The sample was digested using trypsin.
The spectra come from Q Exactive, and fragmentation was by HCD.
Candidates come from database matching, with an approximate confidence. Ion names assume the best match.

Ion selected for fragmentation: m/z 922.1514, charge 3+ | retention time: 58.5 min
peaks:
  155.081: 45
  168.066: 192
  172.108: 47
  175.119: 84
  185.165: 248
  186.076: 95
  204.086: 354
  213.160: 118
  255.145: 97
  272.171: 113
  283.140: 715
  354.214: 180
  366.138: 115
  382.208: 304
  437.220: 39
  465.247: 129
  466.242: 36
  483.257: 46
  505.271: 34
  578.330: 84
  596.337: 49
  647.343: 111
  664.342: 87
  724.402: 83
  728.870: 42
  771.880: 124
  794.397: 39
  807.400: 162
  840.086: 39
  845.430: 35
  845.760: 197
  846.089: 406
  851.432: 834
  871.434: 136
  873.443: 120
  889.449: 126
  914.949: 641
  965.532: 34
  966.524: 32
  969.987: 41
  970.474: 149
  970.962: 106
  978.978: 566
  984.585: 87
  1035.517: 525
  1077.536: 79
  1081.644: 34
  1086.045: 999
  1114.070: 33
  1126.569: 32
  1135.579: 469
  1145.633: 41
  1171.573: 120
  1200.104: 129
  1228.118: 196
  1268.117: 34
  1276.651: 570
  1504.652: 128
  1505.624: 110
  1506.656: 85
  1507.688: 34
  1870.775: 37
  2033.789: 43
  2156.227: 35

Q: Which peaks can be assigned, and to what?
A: 175.119 [y1 +R], 505.271 [y4 +TTQ], 647.343 [y6 +AA], 873.443 [y8 +PE], 437.220 [y8²⁺], 1171.573 [y11 +PSN], 664.342 [y12²⁺ +R], 771.880 [y14²⁺ +SQ], 807.400 [y15²⁺ +A], 871.434 [y16²⁺ +Q], 914.949 [y17²⁺ +S], 978.978 [y18²⁺ +Q], 1035.517 [y19²⁺ +L], 1086.045 [y20²⁺ +T], 1135.579 [y21²⁺ +V], 1228.118 [y23²⁺ +GQ], 1276.651 [y24²⁺ +P], 851.432 [y24³⁺], 213.160 [b2 +VL], 1077.536 [y20-NH3²⁺], 1126.569 [y21-H2O²⁺], 1268.117 [y24-NH3²⁺], 185.165 [a2], 155.081 [internal-PG], 283.140 [internal-PGQ], 382.208 [internal-PGQV], 483.257 [internal-PGQVT], 596.337 [internal-PGQVTL]

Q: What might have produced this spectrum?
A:
  VLPGQVTLQSQASQRPSNPEAATTQR (99%)